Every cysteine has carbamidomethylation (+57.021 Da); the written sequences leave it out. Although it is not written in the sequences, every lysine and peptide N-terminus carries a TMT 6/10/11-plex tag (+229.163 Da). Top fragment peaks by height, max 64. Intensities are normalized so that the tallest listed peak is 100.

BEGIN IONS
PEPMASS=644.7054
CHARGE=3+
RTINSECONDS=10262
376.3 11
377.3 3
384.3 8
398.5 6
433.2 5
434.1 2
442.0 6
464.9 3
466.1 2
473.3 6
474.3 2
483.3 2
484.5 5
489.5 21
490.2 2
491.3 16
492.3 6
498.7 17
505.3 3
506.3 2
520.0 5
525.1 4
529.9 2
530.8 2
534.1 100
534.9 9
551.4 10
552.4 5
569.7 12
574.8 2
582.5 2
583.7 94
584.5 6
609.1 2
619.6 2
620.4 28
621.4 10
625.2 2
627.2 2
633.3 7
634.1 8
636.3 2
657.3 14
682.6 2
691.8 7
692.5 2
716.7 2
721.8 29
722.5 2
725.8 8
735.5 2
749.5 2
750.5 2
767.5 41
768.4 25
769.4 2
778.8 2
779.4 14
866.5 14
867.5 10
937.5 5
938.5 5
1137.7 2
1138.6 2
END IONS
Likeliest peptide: LAHPFSLAVFEDK, 99%
PTMs: only the fixed ones | Calculated monoisotopic mass: 1931.0922 Da | Precursor error: +1.1 ppm | Share of listed intensity explained: 79% | From protein: Low-density lipoprotein receptor (LDLR, P01130) | Location: 605-617 | Neutral mass: 1931.094 Da | Residues whose order the peaks leave open: L1-H3, P4-F5
Annotated peaks:
ion	m/z
b8^2	534.1
b9^2	583.7
y4	767.5
b11^2	721.8
y3	620.4
y4 M+1	768.4
b7-18^2	489.5
b7^2	498.7
y2	491.3
y5	866.5
b10^2	657.3
b12^2	779.4
y8^2	569.7
y1	376.3
y5 M+1	867.5
y3 M+1	621.4
b3	551.4
y4^2	384.3
b6^2	442.0
y2-18	473.3
y2 M+1	492.3
y6	937.5
y1 M+1	377.3
y4-18	749.5
y2-18 M+1	474.3
y8	1137.7

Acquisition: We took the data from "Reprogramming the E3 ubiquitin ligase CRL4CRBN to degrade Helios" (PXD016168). The analysed material came from Homo sapiens. Sample conditions: run type: fraction series; strain: Jurkat; material: cells; health: T-cell acute lymphoblastic leukemia cell line; time: 4 hours; tmt channels: vehicle (DMSO) x3, ALV1 1 µM, ALV2 1 µM; fraction: 22. Protease: trypsin. Spectra were acquired by CID fragmentation; the instrument was Orbitrap Fusion Lumos. Fragment masses are of low resolution, good to about 0.5 m/z.